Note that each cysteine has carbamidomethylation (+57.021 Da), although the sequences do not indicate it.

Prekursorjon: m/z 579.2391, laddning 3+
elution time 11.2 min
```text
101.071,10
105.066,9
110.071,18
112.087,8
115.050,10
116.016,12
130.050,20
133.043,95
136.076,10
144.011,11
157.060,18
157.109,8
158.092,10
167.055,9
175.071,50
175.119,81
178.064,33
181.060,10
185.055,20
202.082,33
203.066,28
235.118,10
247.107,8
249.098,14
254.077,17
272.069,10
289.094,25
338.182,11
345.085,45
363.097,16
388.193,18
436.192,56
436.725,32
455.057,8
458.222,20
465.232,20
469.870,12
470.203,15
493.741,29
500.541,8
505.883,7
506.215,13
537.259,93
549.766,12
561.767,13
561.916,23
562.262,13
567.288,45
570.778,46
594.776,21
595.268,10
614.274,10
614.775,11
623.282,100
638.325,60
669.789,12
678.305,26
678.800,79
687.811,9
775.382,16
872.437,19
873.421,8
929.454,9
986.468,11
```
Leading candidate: DSCQGDSGGPHATQYR
Est. probability: 99%
Alternative assignments: none
Modified residues: only the fixed ones | Molecular formula: C68H102N24O28S | Calculated monoisotopic mass: 1734.7016 Da | Error: -3.5 ppm | Explained intensity: 70% | Bonds covered: 13 of 15 | Observed mass: 1734.695 Da
Peak identities: 175.119 (y(1)), 338.182 (y(2)), 567.288 (y(4)), 638.325 (y(5)), 775.382 (y(6)), 388.193 (y(6)++), 872.437 (y(7)), 436.725 (y(7)++), 929.454 (y(8)), 465.232 (y(8)++), 986.468 (y(9)), 493.741 (y(9)++), 537.259 (y(10)++), 594.776 (y(11)++), 623.282 (y(12)++), 203.066 (b(2)), 363.097 (b(3)), 157.109 (y(1)-H2O), 158.092 (y(1)-NH3), 614.274 (y(12)-H2O++), 614.775 (y(12)-NH3++), 678.305 (y(13)-H2O++), 678.800 (y(13)-NH3++), 185.055 (b(2)-H2O), 345.085 (b(3)-H2O), 175.071 (a(2)), 115.050 (internal GG), 202.082 (internal SGG), 235.118 (internal PH), 289.094 (internal CQ), 101.071 (immonium Q), 110.071 (immonium H), 112.087 (immonium R-NH3), 133.043 (immonium C(cam)), 136.076 (immonium Y)

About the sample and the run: Sample from Salmo salar. Sample conditions: material: blood serum. The protease used was trypsin. Acquired on Q Exactive with HCD.